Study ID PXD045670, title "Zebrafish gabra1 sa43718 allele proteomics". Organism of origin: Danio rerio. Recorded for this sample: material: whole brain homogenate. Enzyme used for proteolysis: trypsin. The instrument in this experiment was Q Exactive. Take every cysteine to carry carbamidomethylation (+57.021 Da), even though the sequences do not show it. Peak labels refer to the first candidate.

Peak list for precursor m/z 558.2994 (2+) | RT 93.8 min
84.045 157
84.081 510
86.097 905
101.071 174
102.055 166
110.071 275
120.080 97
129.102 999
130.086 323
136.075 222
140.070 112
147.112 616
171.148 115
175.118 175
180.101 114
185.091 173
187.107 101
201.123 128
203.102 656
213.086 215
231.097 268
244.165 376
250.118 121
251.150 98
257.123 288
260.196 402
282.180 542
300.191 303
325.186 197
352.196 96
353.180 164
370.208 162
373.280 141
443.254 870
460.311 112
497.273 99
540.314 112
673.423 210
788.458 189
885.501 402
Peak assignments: y1 +K = 147.112 | y6 = 673.423 | y8 +PD = 885.501 | y8^2 = 443.254 | b2 +TE = 231.097 | y1-H2O = 129.102 | y1-NH3 = 130.086 | b2-H2O = 213.086 | a2 = 203.102 | int PDVGK = 497.273 | E-H2O immonium = 84.045 | K-NH3 immonium = 84.081 | L/I immonium = 86.097 | E immonium = 102.055
Leading candidate: TEPDVGKLEK
Match confidence: 90%
Calculated monoisotopic mass: 1114.5870 Da | Precursor mass error: -2.5 ppm | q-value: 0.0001 | Species: Danio rerio | Neutral mass: 1114.584 Da | Order not fixed by the main ion series: T1-E2, P3-D4, V5-E9